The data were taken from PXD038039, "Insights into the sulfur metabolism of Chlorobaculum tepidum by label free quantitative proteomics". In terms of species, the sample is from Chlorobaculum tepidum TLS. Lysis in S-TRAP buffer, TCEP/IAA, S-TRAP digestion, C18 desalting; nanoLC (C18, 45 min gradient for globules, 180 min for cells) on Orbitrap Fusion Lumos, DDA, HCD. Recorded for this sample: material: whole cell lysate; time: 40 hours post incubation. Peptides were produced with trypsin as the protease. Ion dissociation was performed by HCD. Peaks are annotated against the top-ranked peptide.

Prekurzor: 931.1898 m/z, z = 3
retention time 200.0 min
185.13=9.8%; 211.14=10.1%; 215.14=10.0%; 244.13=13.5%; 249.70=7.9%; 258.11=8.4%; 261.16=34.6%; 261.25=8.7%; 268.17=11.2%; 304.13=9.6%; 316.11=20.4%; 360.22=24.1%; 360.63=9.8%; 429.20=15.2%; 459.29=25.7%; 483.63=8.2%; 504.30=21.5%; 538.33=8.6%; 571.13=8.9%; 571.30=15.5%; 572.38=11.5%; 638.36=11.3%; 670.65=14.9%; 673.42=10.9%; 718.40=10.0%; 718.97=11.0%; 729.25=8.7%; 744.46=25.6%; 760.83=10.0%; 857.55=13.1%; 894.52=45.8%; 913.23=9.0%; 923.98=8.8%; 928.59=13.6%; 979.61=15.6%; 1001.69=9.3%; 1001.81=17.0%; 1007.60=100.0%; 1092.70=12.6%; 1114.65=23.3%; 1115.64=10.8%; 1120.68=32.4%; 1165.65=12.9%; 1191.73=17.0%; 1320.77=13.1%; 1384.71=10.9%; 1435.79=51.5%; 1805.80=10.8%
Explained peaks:
y2: 261.16
y3: 360.22
y4: 459.29
y5: 572.38
y6: 673.42
y7: 744.46
y8: 857.55
y9: 928.59
y11: 1114.65
b6: 571.30
b9: 894.52
b10: 1007.60
b10 2+: 504.30
b11: 1120.68
b13: 1320.77
b14: 1435.79
b14 2+: 718.40
y2-NH3: 244.13
b18-NH3 2+: 923.98
a10: 979.61
a11: 1092.70
internal-IA: 185.13
internal-PL: 211.14
internal-TL: 215.14
internal-GEA: 258.11
internal-AED: 316.11
internal-IAED: 429.20
Interpretation: AAQSGRPLLIIAEDIEGEALATLVVNK (prob. 0.99)
Formula: C123H211N33O40 | Calculated monoisotopic mass: 2790.5491 Da | Bonds covered: 15 of 26 | Stretches of unproven order: A1-R6, P7-L9, A12-E13, I15-E16, G17-E18, N26-K27